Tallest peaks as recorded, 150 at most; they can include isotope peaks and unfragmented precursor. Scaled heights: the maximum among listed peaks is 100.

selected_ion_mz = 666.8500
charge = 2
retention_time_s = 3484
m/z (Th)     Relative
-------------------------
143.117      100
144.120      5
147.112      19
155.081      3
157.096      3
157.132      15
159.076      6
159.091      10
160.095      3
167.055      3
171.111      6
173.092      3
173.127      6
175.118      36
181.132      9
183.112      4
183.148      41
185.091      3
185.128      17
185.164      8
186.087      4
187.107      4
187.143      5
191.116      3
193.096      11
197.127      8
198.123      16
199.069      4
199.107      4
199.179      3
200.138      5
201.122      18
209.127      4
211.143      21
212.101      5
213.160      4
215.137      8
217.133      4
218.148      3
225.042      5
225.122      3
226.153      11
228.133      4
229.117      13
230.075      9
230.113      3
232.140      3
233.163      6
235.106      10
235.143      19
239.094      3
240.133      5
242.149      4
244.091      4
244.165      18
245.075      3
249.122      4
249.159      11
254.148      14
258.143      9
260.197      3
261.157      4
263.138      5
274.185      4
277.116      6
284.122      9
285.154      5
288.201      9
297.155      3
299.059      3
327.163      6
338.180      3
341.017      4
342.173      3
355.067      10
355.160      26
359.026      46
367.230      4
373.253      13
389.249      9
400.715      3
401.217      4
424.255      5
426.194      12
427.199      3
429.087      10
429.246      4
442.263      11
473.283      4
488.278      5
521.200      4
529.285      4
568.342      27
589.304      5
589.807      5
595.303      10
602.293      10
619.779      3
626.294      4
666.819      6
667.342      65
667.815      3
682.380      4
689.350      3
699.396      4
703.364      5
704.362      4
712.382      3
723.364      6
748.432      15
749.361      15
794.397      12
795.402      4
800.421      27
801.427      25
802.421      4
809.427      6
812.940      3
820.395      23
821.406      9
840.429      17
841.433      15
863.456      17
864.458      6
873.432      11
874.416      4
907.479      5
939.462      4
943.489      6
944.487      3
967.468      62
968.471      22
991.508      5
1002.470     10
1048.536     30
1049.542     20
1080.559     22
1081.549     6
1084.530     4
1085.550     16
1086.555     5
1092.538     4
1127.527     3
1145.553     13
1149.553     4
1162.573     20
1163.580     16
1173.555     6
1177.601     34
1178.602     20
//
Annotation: y1 at 175.118, y2 at 274.185, y3 at 373.253, y4 at 488.278, y6 at 748.432, y7 at 863.456, y8 at 991.508, y9 at 1048.536, y10 at 1162.573, b1 at 171.111, b2 at 285.154, b3 at 342.173, y10-NH3 at 1145.553, a1 at 143.117, a1 iso1 at 144.120, y7 iso1 at 864.458, y9 iso1 at 1049.542, y10 iso1 at 1163.580
Peptide: (cam)-INGQDFLDVVR
Probability: 90%
Lower-ranked matches: none
Modified residues: carbamidomethylation on the N-terminus
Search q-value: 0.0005
Protein: Uncharacterized protein (PHATRDRAFT_12346, B7FYN5)
Location: 204-214
Protein's organism: Phaeodactylum tricornutum
Observed mass: 1331.685 Da
Order not fixed by the main ion series: F6-L7

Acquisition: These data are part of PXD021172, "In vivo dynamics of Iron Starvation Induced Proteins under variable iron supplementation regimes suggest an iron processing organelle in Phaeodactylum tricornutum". Species sampled: Phaeodactylum tricornutum. Sample details: material: cells. Enzyme: trypsin. MS used: Q Exactive Plus.